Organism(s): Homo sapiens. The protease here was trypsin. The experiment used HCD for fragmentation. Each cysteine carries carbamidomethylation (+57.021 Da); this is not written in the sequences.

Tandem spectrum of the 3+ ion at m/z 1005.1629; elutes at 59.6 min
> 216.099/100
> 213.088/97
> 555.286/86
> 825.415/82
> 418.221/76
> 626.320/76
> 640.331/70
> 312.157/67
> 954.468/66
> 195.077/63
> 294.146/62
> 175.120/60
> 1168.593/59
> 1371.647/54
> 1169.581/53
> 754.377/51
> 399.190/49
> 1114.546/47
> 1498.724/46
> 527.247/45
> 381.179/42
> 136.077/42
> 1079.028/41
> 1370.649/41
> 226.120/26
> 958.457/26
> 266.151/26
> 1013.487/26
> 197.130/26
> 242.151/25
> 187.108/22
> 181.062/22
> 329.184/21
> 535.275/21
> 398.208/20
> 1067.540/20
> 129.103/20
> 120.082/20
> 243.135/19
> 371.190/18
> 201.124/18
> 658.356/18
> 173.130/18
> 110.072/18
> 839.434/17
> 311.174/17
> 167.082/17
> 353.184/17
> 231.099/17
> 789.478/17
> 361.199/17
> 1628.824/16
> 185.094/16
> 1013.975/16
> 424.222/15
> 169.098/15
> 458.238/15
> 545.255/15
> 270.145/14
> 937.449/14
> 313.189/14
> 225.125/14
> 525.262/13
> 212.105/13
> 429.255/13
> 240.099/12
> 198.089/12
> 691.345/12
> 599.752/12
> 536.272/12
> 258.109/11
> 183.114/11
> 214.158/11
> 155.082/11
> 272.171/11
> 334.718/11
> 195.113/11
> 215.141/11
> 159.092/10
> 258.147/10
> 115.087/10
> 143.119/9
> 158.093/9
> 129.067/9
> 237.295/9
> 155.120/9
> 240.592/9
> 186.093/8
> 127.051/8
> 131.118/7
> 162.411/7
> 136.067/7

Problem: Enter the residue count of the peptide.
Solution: A total of 28 residues.

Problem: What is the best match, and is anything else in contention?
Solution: ETVSQLQALQ(deam)SSLEGASDTLEAQAHGWR
Reliability: fairly confident, 90%
Alternatives: ETVSQLQALQSSLEGASDTLEAQAHGWR selected as M+1 [doubtful, 5%]
Either deamidation, or the instrument picked a heavier isotope.

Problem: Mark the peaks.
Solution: {"SQ internal": 216.10, "b2-H2O": 213.09, "y4": 555.29, "y7": 825.42, "y3": 418.22, "y5": 626.32, "b6-H2O": 640.33, "b3-H2O": 312.16, "y8": 954.47, "y1": 175.12, "y10": 1168.59, "y12 13C": 1371.65, "b11-NH3": 1169.58, "y6": 754.38, "b4-H2O": 399.19, "y21^2": 1114.55, "y14": 1498.72, "b5-H2O": 527.25, "y20^2": 1079.03, "y12": 1370.65, "y19-H2O^2": 1013.49, "TL-H2O internal": 197.13, "QL internal": 242.15, "VS internal": 187.11, "SQL internal": 329.18, "y9": 1067.54, "LQ(deam) internal": 243.14, "TV internal": 201.12, "TV-CO internal": 173.13, "immonium H": 110.07, "b8-H2O": 839.43, "SQL-H2O internal": 311.17, "b2": 231.10, "y2": 361.20, "y19-NH3^2": 1013.98, "VS-H2O internal": 169.10, "b5": 545.26, "LQA internal": 313.19, "y9-H2O^2": 525.26, "EGA-H2O internal": 240.10, "SQ-H2O internal": 198.09, "EGA internal": 258.11, "TV-H2O internal": 183.11, "QL-CO internal": 214.16, "TL internal": 215.14, "immonium W": 159.09, "y1-NH3": 158.09, "GA internal": 129.07}

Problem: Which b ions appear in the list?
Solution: b2 and b5.

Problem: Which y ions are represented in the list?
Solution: y1, y2, y3, y4, y5, y6, y7, y8, y9, y10, y12, y14, y20 and y21.